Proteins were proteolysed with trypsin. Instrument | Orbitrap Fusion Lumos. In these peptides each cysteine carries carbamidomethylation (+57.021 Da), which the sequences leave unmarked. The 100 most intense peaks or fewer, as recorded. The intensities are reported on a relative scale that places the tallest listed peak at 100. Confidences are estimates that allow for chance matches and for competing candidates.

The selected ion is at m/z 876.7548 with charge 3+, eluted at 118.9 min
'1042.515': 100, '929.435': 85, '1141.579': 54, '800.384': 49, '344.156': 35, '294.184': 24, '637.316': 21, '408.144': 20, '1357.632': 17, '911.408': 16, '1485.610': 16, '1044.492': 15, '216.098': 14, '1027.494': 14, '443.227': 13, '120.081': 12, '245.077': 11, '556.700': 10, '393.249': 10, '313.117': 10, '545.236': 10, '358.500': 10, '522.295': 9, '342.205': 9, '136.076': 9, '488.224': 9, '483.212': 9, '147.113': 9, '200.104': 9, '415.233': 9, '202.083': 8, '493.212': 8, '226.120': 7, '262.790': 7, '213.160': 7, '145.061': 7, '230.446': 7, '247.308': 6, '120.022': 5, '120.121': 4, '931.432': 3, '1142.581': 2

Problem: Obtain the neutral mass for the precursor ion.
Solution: 2627.243 Da, calculated as (m/z − 1.00728) × 3.

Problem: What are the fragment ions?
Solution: [(147.113, "y1 +K"), (294.184, "y2 +F"), (393.249, "y3 +V"), (522.295, "y4 +E"), (637.316, "y5 +D"), (800.384, "y6 +Y"), (929.435, "y7 +E"), (1042.515, "y8 +L"), (1141.579, "y9 +V"), (1357.632, "y11 +SE"), (145.061, "b2 +SG"), (216.098, "b3 +A"), (344.156, "b4 +Q"), (443.227, "b5 +V"), (1044.492, "b11"), (911.408, "y7-H2O"), (483.212, "b6-NH3"), (415.233, "a5"), (200.104, "int. AQ"), (202.083, "int. NS"), (213.160, "int. VL"), (245.077, "int. DE"), (342.205, "int. EVL"), (408.144, "int. EYD"), (545.236, "int. PNFEG"), (120.081, "imm. F"), (136.076, "imm. Y"), (1142.581, "y9 M+1")]

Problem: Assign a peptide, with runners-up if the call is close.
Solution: SGAQVGPNFEGINSEVLEYDEVFK (very high, 99%)